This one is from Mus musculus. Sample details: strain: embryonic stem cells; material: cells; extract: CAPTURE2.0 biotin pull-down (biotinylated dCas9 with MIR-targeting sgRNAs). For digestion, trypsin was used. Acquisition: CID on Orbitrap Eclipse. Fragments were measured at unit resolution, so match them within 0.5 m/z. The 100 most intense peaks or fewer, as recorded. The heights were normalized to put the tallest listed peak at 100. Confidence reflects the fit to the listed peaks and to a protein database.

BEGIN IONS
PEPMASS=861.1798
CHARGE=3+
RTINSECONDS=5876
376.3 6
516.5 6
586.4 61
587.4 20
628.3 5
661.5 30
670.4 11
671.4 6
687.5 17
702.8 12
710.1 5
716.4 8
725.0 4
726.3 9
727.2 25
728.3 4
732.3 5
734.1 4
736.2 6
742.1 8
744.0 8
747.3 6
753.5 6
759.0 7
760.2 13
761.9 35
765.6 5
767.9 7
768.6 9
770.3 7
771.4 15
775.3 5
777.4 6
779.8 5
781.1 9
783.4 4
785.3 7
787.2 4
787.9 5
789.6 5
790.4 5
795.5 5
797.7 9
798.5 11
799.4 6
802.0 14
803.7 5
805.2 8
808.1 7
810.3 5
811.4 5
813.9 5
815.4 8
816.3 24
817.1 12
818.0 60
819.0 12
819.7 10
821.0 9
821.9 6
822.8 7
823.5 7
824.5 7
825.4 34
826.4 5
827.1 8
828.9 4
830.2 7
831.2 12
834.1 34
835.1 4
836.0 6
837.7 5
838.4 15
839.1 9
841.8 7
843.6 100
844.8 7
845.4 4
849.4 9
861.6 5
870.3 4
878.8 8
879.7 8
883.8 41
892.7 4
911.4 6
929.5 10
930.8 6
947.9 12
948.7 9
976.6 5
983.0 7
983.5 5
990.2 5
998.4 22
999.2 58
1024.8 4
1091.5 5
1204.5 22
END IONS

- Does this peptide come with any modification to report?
  Affirmative: a TMT 6/10/11-plex tag on the N-terminus and a TMT 6/10/11-plex tag on K19.

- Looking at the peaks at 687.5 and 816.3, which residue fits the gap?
  The step is 128.8; glutamate (E) has residue mass 129.0 and matches it.

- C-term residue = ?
  Residue: lysine (K).

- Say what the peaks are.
  y1 +K[+229.1629] 376.3; y3 +PL 586.4; y4 +T 687.5; y5 +E 816.3; y6 +I 929.5; b4 628.3; b6 +SQ 843.6; b8 +FT 1091.5; b11^2 +TFL 727.2; b14^2 +SLI 883.8; y5-18 798.5; b6-18 825.4; b10-18^2 661.5; b13-18^2 818.0; b10^2 or y4-17 670.4; y3 13C 587.4; y5-18 13C 799.4

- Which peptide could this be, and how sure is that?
  [+229.1629]-SLVVSQFTTFLSLIETPLK[+229.1629]
Estimated confidence: high
Lower-ranked matches: -